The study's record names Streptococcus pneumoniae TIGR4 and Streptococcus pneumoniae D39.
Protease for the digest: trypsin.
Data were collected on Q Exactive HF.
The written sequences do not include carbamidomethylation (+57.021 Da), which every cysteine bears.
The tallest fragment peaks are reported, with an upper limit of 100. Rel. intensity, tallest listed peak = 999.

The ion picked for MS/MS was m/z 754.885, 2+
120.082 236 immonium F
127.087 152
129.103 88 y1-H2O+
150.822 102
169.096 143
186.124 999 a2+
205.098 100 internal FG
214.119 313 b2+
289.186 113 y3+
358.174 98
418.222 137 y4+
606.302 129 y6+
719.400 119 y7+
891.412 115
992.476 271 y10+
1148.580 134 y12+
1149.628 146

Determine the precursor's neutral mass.
Mass (neutral) 1507.755 Da, computed as (m/z − 1.00728) × 2.

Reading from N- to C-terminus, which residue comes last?
That is lysine (K).

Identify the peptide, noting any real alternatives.
NVFGVTGDISTEAAK
Estimated confidence: high

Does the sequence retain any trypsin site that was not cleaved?
Count: 0.

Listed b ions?
b2.

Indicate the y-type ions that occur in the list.
y3, y4, y6, y7, y10 and y12.